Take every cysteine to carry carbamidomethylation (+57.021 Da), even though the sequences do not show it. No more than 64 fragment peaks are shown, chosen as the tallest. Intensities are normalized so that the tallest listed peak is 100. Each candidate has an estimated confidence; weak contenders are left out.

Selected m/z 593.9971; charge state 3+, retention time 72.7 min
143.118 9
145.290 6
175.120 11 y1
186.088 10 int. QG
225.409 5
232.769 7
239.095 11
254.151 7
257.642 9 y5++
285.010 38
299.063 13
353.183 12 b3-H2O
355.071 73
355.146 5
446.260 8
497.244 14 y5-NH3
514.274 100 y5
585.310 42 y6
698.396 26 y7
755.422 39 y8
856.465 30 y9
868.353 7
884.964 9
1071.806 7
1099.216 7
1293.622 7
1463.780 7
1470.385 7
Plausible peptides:
1. ELQGQIAAITGIAPGGQR (fairly confident)
Modified residues: none
Monoisotopic mass: 1778.9639 Da
Precursor error: +3.1 ppm
Intensity explained: 56%
Cleavages seen: 6 of 17
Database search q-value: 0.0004
Taxon: Homo sapiens
Precursor neutral mass: 1778.969 Da

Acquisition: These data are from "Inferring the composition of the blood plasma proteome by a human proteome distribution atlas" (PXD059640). The sample analysed here came from Homo sapiens. Enzyme used for proteolysis: trypsin. MS2 spectra: HCD, acquired on Q Exactive.